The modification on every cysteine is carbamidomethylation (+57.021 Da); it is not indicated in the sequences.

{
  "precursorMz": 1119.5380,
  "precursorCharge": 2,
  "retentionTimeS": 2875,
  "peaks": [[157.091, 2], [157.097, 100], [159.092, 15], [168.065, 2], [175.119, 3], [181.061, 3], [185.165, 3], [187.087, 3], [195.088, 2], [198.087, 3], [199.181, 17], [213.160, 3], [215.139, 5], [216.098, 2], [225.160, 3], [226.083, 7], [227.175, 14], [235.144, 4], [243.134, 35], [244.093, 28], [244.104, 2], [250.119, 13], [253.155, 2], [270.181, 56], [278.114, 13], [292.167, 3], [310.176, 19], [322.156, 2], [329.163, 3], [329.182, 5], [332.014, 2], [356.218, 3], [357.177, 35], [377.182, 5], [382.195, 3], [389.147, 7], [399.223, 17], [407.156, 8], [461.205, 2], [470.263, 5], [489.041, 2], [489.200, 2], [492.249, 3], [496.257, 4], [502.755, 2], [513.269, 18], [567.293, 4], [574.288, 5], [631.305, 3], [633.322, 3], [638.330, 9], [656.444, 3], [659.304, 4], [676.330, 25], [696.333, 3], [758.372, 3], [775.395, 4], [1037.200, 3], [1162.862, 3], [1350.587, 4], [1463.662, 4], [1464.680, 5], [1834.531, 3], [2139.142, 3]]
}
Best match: (+43.01)-LLENYVIEQCTGHAAWYK (high, 90%)
Modified residues: carbamylation on the N-terminus; Formula: C101H148N26O30S; Precursor error: +1.7 ppm; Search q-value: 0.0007; Neutral mass: 2237.061 Da; Order not fixed by the main ion series: E8-H13, Y17-K18
Fragment ions: {"310.176": "y2", "496.257": "y3", "567.293": "y4", "638.330": "y5", "1350.587": "y11", "157.097": "b1", "270.181": "b2", "399.223": "b3", "513.269": "b4", "676.330": "b5", "775.395": "b6", "292.167": "y2-H2O", "659.304": "b5-NH3", "758.372": "b6-NH3", "185.165": "internal VI-CO", "195.088": "internal GH", "213.160": "internal VI", "215.139": "internal LE-CO", "216.098": "internal EN-CO", "226.083": "internal EN-H2O", "243.134": "internal LE", "244.093": "internal EN", "250.119": "internal NY-CO", "278.114": "internal NY", "329.163": "internal AAW", "357.177": "internal LEN", "377.182": "internal NYV", "389.147": "internal ENY-H2O", "407.156": "internal ENY", "470.263": "internal VIEQ", "159.092": "imm. W"}

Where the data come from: Enzyme used for proteolysis: trypsin. Mass spectrometer: Q Exactive. Fragmentation method: HCD.